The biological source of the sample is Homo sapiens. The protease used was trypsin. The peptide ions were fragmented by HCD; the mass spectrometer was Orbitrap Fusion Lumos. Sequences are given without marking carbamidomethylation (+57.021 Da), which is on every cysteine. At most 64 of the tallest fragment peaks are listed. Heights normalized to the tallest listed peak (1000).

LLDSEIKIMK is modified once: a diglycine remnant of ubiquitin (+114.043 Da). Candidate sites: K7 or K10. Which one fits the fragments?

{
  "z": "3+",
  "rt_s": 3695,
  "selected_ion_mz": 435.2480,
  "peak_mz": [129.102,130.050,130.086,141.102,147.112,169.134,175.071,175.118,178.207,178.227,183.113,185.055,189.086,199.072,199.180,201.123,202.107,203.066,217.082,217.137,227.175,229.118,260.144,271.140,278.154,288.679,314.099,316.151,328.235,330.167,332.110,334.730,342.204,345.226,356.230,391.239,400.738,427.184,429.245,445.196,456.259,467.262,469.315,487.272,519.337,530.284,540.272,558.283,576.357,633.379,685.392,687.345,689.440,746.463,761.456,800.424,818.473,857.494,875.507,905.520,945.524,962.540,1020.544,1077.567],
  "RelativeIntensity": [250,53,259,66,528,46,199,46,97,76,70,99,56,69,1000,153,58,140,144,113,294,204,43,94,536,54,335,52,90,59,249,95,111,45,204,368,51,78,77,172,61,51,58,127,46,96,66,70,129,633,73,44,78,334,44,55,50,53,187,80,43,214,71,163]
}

For y1 at 147.112, y2 at 278.154 and y3 at 391.239, K7 gives a match and placement on K10 gives none. The position is K7, as in LLDSEIK(gg)IMK.

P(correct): 99%
Matched peaks: 147.112 y1 | 278.154 y2 | 391.239 y3 | 633.379 y4 | 746.463 y5 | 875.507 y6 | 962.540 y7 | 1077.567 y8 | 227.175 b2 | 342.204 b3 | 558.283 b5 | 129.102 y1-18 | 130.086 y1-17 | 260.144 y2-18 | 857.494 y6-18 | 530.284 y8-18^2 | 540.272 b5-18 | 199.180 a2 | 429.245 precursor-18^3 | 175.071 int(DS-28) | 185.055 int(DS-18) | 189.086 int(SE-28) | 199.072 int(SE-18) | 201.123 int(LD-28) | 203.066 int(DS) | 217.082 int(SE) | 229.118 int(LD) | 314.099 int(DSE-18) | 316.151 int(LDS) | 328.235 int(IK(gg)-28) | 330.167 int(SEI) | 332.110 int(DSE) | 356.230 int(IK(gg)) | 445.196 int(LDSE) | 469.315 int(IK(gg)I) | 487.272 int(K(gg)IM)